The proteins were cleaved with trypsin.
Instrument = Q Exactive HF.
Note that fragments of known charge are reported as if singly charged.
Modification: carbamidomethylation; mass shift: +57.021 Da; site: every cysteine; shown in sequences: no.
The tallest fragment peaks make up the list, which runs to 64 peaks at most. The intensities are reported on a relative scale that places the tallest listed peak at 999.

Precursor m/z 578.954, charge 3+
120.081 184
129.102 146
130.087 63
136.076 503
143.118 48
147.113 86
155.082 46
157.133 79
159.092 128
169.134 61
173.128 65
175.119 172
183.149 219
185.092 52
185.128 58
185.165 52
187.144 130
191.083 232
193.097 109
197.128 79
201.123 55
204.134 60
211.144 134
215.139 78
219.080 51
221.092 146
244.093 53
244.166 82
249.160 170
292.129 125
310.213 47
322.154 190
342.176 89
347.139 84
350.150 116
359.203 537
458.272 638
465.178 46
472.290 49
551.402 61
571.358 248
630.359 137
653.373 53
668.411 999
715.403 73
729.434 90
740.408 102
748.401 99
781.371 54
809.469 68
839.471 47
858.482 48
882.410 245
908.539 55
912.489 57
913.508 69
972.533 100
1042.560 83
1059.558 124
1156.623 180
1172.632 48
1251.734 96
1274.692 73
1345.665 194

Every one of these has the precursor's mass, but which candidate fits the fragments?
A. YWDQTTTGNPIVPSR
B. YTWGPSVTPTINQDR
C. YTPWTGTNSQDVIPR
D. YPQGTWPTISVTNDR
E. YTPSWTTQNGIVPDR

YWDQTTTGNPIVPSR, choice A.

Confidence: 99%
Interpreted peaks:
y6: 668.411
y4: 458.272
y3: 359.203
imm. Y: 136.076
y5: 571.358
internal PI-CO: 183.149
a2: 322.154
y1: 175.119
internal PI: 211.144
imm. W: 159.092
b2: 350.150
y3-NH3: 342.176
internal VP: 197.128
internal VP-CO: 169.134
internal DQ: 244.093
internal PS: 185.092
y8: 839.471
internal PIV: 310.213
b3: 465.178